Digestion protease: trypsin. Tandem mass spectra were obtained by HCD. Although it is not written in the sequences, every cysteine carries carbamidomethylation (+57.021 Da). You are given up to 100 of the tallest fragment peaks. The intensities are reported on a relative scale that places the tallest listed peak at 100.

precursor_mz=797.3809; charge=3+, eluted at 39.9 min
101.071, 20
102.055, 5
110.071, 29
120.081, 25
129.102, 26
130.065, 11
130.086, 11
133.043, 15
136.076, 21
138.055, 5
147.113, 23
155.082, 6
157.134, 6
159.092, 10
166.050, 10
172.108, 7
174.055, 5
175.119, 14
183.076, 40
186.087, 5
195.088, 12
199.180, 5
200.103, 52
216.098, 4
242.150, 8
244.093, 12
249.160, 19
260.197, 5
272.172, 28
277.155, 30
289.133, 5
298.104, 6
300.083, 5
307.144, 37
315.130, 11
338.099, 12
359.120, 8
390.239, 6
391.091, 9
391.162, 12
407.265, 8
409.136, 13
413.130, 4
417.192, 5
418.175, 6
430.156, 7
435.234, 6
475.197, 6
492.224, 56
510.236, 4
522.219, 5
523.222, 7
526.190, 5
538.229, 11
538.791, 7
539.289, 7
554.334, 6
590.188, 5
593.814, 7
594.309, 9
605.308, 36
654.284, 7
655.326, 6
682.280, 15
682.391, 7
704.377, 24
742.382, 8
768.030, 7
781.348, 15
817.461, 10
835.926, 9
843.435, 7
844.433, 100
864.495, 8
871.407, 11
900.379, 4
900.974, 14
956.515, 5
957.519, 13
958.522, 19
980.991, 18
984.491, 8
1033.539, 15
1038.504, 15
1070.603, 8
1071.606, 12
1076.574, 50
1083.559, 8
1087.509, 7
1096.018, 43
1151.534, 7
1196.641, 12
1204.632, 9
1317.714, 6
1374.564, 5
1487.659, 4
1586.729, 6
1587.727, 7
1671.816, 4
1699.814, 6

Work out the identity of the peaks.
147.113  y(1)
307.144  y(2)
492.224  y(4)
605.308  y(5)
704.377  y(6)
817.461  y(7)
1033.539  y(9)
844.433  y(14)++
900.974  y(15)++
980.991  y(16)++
1038.504  y(17)++
1096.018  y(18)++
200.103  b(2)
315.130  b(3)
430.156  b(4)
590.188  b(5)
129.102  y(1)-H2O
130.086  y(1)-NH3
289.133  y(2)-H2O
417.192  y(3)-H2O
418.175  y(3)-NH3
475.197  y(4)-NH3
835.926  y(14)-NH3++
1087.509  y(18)-NH3++
1151.534  y(19)-NH3++
183.076  b(2)-NH3
298.104  b(3)-NH3
413.130  b(4)-NH3
172.108  a(2)
186.087  int. GQ
216.098  int. QS
244.093  int. QD
359.120  int. QDD
391.091  int. DDC
101.071  immonium Q
102.055  immonium E
133.043  immonium C(cam)
159.092  immonium W

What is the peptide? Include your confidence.
AQDDCLPSRWQSEIVIGQCK (prob. 0.99)

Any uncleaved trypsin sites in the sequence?
Uncut after R9; total 1.

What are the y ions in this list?
y1, y2, y4, y5, y6, y7, y9, y14, y15, y16, y17 and y18.

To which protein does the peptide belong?
Histidine-rich glycoprotein (Hrg, Q9ESB3), residues 85 to 104.